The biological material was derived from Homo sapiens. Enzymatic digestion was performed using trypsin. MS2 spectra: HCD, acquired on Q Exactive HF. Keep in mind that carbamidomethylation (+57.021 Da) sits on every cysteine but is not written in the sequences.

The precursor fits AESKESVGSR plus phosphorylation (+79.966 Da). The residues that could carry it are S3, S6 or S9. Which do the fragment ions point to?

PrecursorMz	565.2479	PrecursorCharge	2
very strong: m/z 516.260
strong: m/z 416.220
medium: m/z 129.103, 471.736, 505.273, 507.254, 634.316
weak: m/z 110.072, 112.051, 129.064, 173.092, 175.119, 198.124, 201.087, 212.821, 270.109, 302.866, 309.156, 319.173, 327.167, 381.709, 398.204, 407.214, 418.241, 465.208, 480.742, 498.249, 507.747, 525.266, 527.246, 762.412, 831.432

On the basis of y(5)+ at 505.273, y(6)+ at 634.316 and y(7)+ at 762.412, the site that fits is S3, not S6. The fragment evidence, y(3)+ at 319.173, y(5)+ at 505.273 and y(6)+ at 634.316, agrees with S3 but not with S9. Localized to S3: AES[+79.9663]KESVGSR.

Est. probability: 0.99
Assigned peaks: a(2)+ 173.092, y(1)+ 175.119, b(2)+ 201.087, b(3)-H3PO4+ 270.109, y(3)+ 319.173, y(7)++ 381.709, b(4)-H3PO4+ 398.204, y(8)-H3PO4++ 416.220, y(4)+ 418.241, y(8)++ 465.208, y(9)-H3PO4++ 480.742, y(5)+ 505.273, p-H3PO4++ 516.260, b(5)-H3PO4+ 527.246, y(6)+ 634.316, y(7)+ 762.412, y(8)-H3PO4+ 831.432